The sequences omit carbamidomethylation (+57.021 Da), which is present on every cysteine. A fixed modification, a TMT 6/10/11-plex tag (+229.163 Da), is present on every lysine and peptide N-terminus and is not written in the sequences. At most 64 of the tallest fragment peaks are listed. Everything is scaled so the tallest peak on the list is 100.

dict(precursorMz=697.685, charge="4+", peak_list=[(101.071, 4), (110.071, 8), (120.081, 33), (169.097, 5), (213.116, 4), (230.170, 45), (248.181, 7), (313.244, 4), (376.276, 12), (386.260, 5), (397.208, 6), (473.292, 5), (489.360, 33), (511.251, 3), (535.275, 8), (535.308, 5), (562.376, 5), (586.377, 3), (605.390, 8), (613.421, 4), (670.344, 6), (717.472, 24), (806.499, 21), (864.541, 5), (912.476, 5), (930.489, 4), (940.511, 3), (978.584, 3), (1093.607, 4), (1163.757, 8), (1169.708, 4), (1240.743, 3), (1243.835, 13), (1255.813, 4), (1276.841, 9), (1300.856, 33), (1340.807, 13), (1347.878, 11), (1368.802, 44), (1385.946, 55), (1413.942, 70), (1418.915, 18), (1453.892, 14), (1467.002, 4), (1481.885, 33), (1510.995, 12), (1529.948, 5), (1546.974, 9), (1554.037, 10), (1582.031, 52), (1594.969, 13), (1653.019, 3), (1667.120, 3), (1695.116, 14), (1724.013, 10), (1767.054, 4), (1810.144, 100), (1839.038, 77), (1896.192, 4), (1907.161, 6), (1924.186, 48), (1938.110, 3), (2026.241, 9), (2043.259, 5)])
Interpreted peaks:
* 489.360 = y2 +KL
* 717.472 = y4 +LD
* 864.541 = y5 +F
* 978.584 = y6 +N
* 1093.607 = y7 +D
* 1243.835 = b5
* 1300.856 = b6 +G
* 1413.942 = b7 +I
* 1510.995 = b8 +P
* 1582.031 = b9 +A
* 1695.116 = b10 +L
* 1810.144 = b11 +D
* 1924.186 = b12 +N
* 586.377 = y3-H2O
* 613.421 = b5-H2O++
* 1907.161 = b12-NH3
* 1385.946 = a7
* 1554.037 = a9
* 1667.120 = a10
* 1896.192 = a12
* 169.097 = PA internal
* 397.208 = EGIP internal
* 473.292 = DK internal
* 511.251 = PALDN internal
* 120.081 = immonium F
* 230.170 = intact tag
Putative peptide: KGLKEGIPALDNFLDKL
Confidence: firm, 99%
Modified residues: only the fixed ones
Monoisotopic mass: 2786.7081 Da
Matched intensity: 59%
Bonds covered: 10 of 16
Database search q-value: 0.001

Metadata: Sample species: Homo sapiens. Protein cleavage by trypsin. Note that the instrument was Q Exactive HF-X. Fragment peaks have been charge-reduced to 1+ wherever their charge could be determined.